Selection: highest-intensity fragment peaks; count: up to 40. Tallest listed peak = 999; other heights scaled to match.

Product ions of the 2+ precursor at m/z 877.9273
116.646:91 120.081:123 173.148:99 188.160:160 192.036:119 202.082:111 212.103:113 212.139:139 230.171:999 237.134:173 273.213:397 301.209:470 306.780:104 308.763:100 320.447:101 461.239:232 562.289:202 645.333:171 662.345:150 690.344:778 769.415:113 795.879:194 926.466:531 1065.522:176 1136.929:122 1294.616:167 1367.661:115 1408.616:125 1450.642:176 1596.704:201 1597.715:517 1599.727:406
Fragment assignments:
120.081 imm. F
202.082 int(SN)
212.103 int(PN)
230.171 intact tag
273.213 a1
301.209 b1
461.239 b2
562.289 b3
690.344 b4
926.466 b6-NH3
1065.522 y9
1294.616 y11
Likeliest peptide: (+229.16)-AC(+57.02)TQPRPNYASNF
P(correct): 0.55

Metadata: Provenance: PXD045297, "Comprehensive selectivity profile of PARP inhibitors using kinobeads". The sample was sourced from Homo sapiens. Proteins were proteolysed with trypsin.